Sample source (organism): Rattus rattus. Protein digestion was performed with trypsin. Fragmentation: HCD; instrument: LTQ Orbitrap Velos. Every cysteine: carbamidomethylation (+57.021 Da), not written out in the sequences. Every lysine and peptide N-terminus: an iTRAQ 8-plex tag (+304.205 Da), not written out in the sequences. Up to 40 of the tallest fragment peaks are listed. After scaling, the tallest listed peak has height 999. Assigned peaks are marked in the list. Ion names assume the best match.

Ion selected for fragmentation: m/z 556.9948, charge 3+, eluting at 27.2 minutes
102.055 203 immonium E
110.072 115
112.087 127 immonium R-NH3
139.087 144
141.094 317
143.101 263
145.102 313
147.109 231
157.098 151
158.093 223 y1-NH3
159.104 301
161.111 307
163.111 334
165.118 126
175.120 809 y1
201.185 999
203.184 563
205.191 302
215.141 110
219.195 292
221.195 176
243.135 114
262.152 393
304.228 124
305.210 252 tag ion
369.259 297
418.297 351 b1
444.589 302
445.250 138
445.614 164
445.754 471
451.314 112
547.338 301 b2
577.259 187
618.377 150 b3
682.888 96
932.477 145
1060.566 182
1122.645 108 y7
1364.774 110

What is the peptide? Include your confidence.
LEASEEKVR, confident, 99%

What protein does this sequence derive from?
Histidine--tRNA ligase, cytoplasmic (Hars1, Q4QQV4, Rattus norvegicus), residues 397 to 405.

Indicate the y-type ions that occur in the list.
y1 and y7.